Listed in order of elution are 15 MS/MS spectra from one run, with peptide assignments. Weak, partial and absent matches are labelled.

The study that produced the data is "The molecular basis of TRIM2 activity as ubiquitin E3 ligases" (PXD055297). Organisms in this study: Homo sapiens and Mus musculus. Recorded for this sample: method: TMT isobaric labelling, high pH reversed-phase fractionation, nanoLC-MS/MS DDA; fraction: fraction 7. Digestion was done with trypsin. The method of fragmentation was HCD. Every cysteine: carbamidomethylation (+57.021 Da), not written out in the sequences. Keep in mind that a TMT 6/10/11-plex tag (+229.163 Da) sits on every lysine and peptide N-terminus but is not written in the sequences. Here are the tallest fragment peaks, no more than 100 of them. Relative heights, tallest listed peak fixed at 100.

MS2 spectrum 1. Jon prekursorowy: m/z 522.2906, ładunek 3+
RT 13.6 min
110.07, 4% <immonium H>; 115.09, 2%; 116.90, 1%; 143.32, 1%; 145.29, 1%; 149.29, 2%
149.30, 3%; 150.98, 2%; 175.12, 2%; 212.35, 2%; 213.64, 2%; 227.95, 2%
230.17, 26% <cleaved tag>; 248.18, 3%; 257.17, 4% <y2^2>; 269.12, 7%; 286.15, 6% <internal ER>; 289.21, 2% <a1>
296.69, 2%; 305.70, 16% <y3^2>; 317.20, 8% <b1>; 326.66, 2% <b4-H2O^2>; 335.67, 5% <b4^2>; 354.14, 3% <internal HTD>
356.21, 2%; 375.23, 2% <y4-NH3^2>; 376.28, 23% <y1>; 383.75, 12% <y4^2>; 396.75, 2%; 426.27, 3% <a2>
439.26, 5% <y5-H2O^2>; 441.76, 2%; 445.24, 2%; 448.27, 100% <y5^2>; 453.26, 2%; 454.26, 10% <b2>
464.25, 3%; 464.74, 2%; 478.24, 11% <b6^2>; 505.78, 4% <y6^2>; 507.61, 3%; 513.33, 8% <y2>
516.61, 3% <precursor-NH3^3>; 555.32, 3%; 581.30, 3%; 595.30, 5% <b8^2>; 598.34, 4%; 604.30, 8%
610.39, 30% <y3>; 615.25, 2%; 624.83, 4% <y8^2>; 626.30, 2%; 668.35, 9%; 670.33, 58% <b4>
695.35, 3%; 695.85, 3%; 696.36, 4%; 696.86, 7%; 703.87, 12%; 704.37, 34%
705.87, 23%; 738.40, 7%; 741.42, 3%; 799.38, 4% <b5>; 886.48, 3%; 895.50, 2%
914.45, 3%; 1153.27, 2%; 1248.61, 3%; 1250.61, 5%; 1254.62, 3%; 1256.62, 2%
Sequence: SHTDERPHK (near certain)
Backbone bonds with an ion: 8 of 8

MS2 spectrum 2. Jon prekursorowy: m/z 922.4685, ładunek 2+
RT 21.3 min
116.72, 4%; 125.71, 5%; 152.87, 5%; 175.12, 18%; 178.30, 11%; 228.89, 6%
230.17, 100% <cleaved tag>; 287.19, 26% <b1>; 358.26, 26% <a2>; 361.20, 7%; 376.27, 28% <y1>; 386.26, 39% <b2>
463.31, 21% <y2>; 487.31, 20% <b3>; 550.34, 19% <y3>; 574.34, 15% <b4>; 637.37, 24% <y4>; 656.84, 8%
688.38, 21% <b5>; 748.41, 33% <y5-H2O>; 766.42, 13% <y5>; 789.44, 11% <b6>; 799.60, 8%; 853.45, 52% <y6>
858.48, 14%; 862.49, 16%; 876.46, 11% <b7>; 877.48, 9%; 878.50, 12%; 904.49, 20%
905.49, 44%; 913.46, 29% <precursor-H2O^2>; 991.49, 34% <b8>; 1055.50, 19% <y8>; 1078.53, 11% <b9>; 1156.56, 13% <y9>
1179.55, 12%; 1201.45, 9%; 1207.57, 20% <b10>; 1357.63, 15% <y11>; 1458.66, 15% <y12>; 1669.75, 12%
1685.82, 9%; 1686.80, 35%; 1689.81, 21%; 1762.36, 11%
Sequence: GVTSNTSDSESSSK (near certain)
Backbone bonds with an ion: 13 of 13

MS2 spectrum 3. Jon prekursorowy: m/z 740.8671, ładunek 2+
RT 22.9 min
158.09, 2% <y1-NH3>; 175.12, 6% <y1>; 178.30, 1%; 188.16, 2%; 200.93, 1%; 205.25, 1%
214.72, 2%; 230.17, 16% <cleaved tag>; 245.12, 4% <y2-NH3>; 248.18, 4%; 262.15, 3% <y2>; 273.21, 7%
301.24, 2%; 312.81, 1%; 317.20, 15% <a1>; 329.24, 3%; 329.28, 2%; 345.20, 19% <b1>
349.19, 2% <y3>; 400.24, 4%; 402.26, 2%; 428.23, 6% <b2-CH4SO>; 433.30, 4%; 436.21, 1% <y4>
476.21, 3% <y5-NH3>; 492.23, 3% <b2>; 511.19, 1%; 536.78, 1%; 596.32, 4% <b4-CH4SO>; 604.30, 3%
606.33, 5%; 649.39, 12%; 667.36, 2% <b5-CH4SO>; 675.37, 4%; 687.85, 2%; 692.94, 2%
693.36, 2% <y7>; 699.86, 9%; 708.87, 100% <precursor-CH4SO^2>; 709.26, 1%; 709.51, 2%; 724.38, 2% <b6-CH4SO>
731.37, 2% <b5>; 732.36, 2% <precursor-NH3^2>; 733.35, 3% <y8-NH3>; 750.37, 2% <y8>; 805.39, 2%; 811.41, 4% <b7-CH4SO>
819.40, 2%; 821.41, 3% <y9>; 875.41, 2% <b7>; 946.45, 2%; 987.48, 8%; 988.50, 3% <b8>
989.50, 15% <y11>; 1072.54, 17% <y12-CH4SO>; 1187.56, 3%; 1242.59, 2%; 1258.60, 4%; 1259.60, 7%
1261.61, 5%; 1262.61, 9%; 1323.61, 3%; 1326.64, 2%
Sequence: DM(ox)PAAGSLGSSSR (near certain)
Backbone bonds with an ion: 11 of 12

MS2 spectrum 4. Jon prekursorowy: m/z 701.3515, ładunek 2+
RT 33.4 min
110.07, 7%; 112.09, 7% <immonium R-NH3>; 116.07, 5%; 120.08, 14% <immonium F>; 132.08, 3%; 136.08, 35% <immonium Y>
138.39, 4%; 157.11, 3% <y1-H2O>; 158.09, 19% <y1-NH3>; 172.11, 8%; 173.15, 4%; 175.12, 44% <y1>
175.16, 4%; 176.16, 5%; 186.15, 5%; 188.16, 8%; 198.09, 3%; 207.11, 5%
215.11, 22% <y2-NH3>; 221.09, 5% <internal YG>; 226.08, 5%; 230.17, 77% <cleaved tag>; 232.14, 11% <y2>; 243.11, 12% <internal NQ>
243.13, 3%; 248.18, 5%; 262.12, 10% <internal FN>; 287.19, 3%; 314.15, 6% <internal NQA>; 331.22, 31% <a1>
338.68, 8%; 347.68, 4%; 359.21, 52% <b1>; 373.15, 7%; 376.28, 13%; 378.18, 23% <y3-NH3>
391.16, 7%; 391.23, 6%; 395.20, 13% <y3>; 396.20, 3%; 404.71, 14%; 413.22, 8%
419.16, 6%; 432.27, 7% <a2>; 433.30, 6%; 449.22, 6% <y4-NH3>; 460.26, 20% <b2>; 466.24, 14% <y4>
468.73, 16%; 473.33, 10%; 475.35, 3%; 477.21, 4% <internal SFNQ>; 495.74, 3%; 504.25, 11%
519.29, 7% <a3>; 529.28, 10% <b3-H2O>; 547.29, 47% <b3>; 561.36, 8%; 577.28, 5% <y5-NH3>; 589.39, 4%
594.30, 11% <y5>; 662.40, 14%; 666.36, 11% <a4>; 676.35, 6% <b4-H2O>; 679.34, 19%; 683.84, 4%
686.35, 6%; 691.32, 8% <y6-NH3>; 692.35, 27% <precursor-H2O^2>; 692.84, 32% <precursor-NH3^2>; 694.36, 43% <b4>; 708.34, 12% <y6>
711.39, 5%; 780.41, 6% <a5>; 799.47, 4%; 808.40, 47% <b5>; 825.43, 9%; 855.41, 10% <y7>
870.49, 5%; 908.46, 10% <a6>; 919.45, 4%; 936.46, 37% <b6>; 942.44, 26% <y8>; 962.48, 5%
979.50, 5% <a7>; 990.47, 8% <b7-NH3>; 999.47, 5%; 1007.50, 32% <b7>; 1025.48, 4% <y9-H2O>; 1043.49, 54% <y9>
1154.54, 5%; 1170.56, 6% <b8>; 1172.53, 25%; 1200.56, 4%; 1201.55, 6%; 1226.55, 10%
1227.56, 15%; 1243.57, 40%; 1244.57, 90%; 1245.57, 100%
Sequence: ETSFNQAYGR (near certain)
Backbone bonds with an ion: 9 of 9

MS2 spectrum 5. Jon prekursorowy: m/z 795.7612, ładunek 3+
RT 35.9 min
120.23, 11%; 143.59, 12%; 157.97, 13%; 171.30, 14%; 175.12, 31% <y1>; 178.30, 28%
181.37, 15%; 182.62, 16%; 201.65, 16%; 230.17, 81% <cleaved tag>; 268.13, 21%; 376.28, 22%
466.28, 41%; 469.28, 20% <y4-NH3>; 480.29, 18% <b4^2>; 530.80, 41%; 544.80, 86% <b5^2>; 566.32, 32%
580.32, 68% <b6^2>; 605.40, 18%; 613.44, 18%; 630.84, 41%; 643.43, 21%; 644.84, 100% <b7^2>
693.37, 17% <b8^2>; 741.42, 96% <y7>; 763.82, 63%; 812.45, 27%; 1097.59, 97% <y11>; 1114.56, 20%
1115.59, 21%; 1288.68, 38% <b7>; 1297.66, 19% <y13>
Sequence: KENEEAEPSTAPGTPTLR (very likely)
Backbone bonds with an ion: 7 of 17

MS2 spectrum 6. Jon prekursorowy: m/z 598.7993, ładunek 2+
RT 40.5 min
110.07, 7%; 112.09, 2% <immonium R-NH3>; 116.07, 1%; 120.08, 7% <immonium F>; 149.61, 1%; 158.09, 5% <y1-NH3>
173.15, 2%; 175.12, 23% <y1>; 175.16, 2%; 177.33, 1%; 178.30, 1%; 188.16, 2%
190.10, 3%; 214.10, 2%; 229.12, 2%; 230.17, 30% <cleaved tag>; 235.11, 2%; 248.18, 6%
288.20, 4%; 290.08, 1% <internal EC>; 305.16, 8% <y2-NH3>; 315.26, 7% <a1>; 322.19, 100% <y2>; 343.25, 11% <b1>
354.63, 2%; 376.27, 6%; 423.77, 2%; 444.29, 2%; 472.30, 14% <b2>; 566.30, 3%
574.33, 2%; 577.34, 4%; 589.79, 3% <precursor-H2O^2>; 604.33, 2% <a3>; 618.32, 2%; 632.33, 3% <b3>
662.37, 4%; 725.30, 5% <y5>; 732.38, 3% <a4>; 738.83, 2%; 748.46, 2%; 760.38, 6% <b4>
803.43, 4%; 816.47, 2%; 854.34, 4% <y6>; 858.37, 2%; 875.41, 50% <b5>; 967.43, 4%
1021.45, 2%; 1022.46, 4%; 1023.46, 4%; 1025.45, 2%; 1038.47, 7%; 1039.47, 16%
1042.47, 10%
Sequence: LECQDFR (near certain)
Backbone bonds with an ion: 6 of 6

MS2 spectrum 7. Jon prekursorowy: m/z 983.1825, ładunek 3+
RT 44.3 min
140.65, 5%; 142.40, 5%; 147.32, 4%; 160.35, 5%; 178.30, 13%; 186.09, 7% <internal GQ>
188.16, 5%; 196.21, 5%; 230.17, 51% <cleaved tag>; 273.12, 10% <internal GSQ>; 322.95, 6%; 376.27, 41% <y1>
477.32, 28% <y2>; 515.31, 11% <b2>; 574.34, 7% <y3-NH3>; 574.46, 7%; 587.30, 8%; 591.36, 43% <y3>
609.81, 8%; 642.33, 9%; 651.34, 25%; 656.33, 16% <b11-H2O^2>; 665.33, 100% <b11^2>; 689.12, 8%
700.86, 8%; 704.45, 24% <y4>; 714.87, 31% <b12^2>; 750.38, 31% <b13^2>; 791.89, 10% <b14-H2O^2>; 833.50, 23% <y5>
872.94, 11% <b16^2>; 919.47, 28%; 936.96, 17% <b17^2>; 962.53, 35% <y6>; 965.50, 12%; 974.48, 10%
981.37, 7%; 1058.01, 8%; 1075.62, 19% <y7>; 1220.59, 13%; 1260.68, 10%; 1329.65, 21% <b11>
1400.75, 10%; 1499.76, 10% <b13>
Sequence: ERPPSSSSGSQVATSGQLEEINTK (near certain)
Backbone bonds with an ion: 12 of 23

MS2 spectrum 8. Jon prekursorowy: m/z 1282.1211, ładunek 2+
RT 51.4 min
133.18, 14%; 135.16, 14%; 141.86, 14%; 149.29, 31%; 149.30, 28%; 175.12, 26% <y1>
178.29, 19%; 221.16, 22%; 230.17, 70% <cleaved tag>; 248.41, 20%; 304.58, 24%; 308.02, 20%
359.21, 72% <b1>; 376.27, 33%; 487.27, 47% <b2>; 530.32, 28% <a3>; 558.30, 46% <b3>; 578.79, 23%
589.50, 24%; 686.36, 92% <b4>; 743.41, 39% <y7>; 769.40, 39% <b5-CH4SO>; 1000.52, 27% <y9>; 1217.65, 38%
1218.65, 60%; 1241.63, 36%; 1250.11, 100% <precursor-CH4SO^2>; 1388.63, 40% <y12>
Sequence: EQAQM(ox)LQTMQEQEQAAQGLR (likely); alternatively EQAQMLQTM(ox)QEQEQAAQGLR (long shot)

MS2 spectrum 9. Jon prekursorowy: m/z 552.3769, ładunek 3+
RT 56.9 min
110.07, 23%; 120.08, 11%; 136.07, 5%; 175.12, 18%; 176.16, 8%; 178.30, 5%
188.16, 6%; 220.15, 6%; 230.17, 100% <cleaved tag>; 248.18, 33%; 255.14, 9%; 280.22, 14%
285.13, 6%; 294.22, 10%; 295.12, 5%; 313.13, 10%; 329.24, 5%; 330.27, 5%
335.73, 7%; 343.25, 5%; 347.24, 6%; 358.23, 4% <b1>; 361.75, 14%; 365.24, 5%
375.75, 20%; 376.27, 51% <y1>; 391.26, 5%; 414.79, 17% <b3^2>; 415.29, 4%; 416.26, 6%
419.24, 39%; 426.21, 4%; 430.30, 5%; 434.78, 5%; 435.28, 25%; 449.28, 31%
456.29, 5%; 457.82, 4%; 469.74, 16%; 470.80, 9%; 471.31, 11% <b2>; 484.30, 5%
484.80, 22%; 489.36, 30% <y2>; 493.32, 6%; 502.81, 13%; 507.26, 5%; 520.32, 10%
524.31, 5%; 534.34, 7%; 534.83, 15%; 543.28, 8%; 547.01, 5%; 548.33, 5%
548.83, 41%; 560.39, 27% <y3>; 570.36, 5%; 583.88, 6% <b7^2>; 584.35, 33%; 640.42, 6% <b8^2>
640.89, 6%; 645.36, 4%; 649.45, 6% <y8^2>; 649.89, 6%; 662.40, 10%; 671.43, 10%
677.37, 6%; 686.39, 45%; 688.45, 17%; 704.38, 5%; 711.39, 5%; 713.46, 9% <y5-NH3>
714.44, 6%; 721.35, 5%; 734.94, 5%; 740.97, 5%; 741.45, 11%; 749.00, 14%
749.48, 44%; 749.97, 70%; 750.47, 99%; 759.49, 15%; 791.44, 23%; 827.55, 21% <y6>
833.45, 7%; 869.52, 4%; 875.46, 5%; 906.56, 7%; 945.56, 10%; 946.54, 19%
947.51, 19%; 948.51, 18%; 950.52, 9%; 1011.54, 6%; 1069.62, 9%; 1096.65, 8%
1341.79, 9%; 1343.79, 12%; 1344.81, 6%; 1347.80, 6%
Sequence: QLKPGLAIK (very likely)
Backbone bonds with an ion: 6 of 8

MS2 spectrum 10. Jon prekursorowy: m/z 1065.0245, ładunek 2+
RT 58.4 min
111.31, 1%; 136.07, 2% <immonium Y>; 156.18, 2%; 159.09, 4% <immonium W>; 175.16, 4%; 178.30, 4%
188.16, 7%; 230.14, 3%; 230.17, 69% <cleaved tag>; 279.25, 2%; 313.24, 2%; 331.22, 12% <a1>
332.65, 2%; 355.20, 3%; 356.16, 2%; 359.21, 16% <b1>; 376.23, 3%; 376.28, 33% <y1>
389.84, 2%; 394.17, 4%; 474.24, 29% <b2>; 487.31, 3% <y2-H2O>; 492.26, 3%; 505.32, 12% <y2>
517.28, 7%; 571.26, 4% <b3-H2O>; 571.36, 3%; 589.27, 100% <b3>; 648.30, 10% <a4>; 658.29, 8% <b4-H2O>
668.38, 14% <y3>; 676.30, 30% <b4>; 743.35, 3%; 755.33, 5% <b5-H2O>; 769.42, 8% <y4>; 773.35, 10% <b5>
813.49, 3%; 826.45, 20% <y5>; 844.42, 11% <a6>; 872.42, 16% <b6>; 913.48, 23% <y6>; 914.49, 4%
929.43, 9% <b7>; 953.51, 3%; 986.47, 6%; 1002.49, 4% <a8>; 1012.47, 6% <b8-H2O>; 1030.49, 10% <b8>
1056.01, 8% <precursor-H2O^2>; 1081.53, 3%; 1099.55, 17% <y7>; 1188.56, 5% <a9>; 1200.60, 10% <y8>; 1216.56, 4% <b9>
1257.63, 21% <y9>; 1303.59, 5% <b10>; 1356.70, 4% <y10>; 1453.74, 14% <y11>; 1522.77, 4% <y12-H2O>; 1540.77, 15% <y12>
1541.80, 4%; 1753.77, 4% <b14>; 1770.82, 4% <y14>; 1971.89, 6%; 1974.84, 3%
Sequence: EDDSPVGTWSGTYEK (near certain)
Backbone bonds with an ion: 14 of 14

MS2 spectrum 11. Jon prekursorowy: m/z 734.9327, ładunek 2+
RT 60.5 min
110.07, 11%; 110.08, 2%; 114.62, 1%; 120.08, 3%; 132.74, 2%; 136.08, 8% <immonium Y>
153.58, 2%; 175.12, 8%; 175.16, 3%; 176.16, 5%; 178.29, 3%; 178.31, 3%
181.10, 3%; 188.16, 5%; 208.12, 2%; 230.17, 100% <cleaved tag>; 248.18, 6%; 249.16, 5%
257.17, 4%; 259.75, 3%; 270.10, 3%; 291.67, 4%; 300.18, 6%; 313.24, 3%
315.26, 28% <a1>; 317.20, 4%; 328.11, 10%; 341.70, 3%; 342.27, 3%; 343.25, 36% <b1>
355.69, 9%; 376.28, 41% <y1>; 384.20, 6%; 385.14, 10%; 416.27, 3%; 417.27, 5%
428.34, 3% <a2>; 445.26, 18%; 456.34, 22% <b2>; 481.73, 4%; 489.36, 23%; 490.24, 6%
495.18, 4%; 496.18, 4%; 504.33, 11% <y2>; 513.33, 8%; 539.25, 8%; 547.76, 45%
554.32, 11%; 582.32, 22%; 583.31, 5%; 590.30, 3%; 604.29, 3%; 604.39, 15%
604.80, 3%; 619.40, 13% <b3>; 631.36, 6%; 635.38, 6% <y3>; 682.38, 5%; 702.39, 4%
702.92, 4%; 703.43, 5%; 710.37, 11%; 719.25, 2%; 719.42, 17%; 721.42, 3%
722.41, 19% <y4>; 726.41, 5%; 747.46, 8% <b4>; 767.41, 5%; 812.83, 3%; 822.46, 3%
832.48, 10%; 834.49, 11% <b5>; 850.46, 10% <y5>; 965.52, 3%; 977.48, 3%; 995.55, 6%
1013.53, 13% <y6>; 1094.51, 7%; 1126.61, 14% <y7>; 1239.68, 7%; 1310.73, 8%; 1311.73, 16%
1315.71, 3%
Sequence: ILYQSMQK (near certain)
Backbone bonds with an ion: 7 of 7
Probably mixed in: SQHQGPDDIYLDDLK/3 at m/z 734.72, with b2 445.26, y2 489.36, b3 582.32, y3 604.39, b4 710.37, y4 719.42, y6 995.55, b8 1094.51

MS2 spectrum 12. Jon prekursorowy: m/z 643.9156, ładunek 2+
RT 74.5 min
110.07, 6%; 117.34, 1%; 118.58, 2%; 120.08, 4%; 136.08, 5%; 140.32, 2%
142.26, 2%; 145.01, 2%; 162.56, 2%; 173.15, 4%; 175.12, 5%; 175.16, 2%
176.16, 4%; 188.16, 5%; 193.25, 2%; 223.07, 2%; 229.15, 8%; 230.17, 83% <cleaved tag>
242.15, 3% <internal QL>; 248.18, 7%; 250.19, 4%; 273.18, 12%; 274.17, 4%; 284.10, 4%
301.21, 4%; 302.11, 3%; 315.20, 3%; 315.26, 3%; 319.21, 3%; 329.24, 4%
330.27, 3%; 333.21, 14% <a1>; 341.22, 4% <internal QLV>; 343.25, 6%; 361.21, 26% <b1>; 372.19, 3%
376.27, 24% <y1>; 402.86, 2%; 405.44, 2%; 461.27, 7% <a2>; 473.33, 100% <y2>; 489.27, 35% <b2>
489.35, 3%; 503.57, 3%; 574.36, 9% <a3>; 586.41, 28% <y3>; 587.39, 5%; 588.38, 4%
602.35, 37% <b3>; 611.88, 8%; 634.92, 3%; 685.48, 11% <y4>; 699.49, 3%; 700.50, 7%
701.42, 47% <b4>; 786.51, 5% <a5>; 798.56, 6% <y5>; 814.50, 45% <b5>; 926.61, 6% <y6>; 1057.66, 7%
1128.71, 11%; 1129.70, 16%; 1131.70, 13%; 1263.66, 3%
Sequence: MQLVLPK (near certain)
Backbone bonds with an ion: 6 of 6

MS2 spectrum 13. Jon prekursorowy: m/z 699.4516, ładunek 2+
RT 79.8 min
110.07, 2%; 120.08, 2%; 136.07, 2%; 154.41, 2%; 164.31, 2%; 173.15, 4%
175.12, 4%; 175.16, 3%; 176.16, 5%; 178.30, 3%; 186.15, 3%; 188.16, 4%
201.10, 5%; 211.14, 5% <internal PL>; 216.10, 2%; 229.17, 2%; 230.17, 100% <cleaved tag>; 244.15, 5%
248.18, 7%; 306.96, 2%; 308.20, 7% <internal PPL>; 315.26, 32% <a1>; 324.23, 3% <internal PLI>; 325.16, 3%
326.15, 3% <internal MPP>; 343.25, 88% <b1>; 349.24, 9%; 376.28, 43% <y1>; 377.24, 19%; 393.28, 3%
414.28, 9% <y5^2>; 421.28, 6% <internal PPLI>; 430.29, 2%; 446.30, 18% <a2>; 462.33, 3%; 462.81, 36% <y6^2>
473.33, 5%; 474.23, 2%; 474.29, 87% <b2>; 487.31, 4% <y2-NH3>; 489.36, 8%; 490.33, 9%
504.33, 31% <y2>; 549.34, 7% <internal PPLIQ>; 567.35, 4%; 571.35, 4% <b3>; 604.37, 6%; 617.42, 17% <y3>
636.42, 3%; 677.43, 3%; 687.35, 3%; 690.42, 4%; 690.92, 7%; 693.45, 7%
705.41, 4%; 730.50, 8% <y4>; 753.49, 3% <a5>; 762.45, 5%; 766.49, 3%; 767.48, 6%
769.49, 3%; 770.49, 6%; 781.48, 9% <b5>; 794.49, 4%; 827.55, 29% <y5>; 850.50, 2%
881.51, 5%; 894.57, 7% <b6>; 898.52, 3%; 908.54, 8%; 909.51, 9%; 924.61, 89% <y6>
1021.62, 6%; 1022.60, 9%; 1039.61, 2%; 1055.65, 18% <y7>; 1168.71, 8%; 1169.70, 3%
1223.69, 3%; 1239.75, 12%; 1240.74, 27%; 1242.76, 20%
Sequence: LMPPLIQK (near certain)
Backbone bonds with an ion: 7 of 7

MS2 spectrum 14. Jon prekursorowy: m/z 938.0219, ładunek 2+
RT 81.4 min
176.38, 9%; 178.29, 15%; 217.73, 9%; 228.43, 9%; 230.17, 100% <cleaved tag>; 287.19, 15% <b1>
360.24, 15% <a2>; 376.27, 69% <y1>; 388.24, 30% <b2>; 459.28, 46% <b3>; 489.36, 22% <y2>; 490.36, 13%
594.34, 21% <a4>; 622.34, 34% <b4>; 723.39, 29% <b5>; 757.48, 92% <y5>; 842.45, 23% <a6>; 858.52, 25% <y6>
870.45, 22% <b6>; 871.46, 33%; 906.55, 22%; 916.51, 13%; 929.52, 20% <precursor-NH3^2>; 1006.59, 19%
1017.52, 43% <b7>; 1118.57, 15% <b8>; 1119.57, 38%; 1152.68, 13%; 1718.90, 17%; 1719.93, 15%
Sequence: GTAYTFFTPGNLK (near certain)
Backbone bonds with an ion: 10 of 12

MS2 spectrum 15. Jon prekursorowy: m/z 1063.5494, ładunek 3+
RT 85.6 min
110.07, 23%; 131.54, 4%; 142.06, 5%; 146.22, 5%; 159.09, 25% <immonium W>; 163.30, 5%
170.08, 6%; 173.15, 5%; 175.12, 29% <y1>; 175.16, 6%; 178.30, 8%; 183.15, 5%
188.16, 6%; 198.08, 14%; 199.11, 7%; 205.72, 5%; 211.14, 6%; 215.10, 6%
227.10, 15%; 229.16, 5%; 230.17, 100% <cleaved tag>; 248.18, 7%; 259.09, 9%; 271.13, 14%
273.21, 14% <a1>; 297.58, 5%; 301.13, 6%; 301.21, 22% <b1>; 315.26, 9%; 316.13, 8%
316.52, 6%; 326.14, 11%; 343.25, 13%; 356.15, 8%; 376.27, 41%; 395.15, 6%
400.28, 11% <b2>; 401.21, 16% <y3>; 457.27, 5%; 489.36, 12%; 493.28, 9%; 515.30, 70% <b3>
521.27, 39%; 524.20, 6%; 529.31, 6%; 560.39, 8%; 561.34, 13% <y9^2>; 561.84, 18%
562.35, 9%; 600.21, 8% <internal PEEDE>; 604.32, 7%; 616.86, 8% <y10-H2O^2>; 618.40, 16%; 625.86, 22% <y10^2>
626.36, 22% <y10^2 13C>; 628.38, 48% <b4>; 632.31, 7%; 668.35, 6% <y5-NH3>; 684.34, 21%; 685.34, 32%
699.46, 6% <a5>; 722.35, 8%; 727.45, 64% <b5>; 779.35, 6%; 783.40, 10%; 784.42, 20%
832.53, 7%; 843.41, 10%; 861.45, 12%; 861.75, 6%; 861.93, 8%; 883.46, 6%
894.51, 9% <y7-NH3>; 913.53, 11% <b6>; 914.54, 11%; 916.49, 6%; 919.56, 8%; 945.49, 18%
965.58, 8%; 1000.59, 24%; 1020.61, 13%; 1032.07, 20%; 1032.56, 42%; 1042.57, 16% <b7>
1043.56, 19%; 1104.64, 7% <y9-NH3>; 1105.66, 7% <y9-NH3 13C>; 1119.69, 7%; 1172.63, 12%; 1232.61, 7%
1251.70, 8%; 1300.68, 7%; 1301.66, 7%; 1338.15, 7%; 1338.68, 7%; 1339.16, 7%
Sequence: AVDLVWEEEPAPEEDEPLLLQRPER (near certain)
Backbone bonds with an ion: 11 of 24